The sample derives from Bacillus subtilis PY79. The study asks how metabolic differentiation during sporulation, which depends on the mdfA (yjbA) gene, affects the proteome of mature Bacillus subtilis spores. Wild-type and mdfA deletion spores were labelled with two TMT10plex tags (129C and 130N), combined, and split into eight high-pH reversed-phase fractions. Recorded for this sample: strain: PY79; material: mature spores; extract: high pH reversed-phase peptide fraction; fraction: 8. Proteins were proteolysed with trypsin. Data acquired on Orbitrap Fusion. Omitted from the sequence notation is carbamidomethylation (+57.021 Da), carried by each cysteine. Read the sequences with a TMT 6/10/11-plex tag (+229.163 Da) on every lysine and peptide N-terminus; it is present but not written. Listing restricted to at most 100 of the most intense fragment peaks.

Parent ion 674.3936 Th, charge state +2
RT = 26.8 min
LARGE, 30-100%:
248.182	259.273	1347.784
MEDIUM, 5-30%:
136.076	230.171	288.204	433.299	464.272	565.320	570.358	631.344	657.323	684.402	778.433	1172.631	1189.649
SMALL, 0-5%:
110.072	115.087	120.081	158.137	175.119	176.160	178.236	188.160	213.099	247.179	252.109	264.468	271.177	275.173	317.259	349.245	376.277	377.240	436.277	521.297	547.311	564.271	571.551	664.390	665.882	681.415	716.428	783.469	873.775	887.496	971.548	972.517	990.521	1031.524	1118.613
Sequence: FSTVNHGK, probability 99%
Modifications: only the fixed ones
Calculated monoisotopic mass: 1346.7712 Da
Mass error: +1.1 ppm
Bond coverage: 7 of 7
Source protein: Catalase X (katX, P94377)
Position in protein: 126-133
Measured neutral mass: 1346.773 Da
Order taken from the database: none
Interpreted peaks:
110.072: immonium H
120.081: immonium F
230.171: tag ion
349.245: a1
376.277: y1
377.240: b1
433.299: y2
436.277: a2
464.272: b2
547.311: b3-18
565.320: b3
570.358: y3
664.390: b4
665.882: parent-17^2
684.402: y4
778.433: b5
783.469: y5
971.548: y7
972.517: b7
1347.784: parent